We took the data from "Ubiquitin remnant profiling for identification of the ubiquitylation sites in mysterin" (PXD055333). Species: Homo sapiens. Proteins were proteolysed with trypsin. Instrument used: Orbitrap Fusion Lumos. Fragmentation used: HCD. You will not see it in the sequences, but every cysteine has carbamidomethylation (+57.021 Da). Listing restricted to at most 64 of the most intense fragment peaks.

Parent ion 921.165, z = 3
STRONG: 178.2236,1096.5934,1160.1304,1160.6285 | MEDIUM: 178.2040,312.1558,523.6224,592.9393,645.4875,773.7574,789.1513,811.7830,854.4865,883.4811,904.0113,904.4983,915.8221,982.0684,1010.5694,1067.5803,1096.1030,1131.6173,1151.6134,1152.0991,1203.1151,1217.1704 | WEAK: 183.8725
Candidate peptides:
#1 ISELGAGNGGVVTK[+114.0429]VQHRPSGLIMAR, probability 90%
Elemental formula: C117H201N39O36S
Monoisotopic mass: 2760.4817 Da
Intensity explained: 48%
Bonds covered: 9 of 25
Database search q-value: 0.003
Organism: Homo sapiens
Neutral mass: 2760.473 Da
Order not shown by the fragments: S2-L4, G10-V11, T13-R26
Peak assignments:
  1160.6285 y22 2+ M+1
  1160.1304 y22 2+
  1096.1030 y20 2+
  1010.5694 y18 2+
  904.0113 y15 2+
  1131.6173 y21 2+
  854.4865 y14 2+
  883.4811 y25 3+
  312.1558 b3-H2O
  1151.6134 y22-NH3 2+
  982.0684 y17 2+
  1067.5803 y19 2+